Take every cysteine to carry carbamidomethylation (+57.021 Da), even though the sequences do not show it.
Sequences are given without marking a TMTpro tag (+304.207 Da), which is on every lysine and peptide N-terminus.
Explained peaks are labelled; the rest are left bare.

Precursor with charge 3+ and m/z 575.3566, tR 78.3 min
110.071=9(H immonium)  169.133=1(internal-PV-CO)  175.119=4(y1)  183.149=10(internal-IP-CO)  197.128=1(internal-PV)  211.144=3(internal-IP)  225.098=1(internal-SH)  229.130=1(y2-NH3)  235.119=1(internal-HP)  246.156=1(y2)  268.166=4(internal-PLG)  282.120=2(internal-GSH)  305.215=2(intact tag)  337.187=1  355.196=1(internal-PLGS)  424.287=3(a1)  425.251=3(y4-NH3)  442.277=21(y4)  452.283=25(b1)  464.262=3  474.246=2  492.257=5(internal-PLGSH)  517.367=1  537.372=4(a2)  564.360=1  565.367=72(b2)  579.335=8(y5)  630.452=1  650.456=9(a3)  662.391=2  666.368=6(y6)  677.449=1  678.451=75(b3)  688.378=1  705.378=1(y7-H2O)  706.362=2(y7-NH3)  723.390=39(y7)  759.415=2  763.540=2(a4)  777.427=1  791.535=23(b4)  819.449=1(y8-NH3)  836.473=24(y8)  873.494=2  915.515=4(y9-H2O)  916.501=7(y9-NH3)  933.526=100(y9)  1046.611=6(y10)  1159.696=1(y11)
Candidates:
#1 FLIIPLGSHPVAR (confidence 99%)
Mods: only the fixed ones; Chemical formula: C76[13C]7H135N19[15N]2O18; Calculated mass: 1723.0470 Da; Matched intensity: 96%; Neutral mass: 1723.048 Da

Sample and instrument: Sample organism: Rattus norvegicus. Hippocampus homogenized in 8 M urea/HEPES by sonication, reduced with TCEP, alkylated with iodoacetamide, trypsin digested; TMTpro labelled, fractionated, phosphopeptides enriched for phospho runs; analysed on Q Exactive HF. Recorded for this sample: material: hippocampus; time: aged (70 weeks old at start); tmt mix: ethanol gavage and water gavage rats; fraction: 6. The peptides result from digestion with trypsin. The instrument in this experiment was Q Exactive HF.